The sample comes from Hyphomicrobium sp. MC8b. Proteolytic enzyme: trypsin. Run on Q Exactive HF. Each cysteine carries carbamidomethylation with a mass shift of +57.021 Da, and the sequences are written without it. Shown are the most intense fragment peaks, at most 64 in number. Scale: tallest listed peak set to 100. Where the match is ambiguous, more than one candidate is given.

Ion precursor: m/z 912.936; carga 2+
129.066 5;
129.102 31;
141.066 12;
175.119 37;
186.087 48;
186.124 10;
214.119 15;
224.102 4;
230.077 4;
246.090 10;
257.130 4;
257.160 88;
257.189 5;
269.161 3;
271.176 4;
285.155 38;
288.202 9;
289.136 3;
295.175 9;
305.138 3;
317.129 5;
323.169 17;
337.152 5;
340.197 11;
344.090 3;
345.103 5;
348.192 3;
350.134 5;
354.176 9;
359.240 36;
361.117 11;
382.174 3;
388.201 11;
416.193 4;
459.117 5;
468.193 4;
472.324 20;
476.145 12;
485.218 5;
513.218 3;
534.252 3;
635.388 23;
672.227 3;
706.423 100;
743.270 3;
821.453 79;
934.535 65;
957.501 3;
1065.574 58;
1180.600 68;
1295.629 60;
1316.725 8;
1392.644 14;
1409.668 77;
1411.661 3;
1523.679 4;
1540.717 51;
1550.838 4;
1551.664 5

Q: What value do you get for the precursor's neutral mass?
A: Computed: 1823.857 Da. Method: (m/z − 1.00728) × 2.

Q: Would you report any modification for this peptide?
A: None to report.

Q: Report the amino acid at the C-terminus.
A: The residue is arginine (R).

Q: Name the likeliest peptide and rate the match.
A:
1. AGGVMNDDMIDAYIALR (0.99)

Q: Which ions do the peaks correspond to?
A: 706.423 y6; 257.160 a4; 821.453 y7; 1409.668 y12; 1180.600 y10; 934.535 y8; 1295.629 y11; 1065.574 y9; 1540.717 y13; 186.087 b3; 285.155 b4; 175.119 y1; 359.240 y3; 635.388 y5; 472.324 y4; 214.119 int. GGV; 1392.644 y12-NH3; 476.145 int. MNDD; 388.201 a5; 361.117 int. MND; 246.090 int. MN; 288.202 y2; 345.103 int. NDD; 129.066 b2; 350.134 int. DAY; 230.077 int. ND; 1523.679 y13-NH3; 271.176 y2-NH3; 416.193 b5; 348.192 int. AYI; 743.270 b8-NH3

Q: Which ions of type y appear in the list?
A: y1, y2, y3, y4, y5, y6, y7, y8, y9, y10, y11, y12 and y13.

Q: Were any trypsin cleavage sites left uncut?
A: None.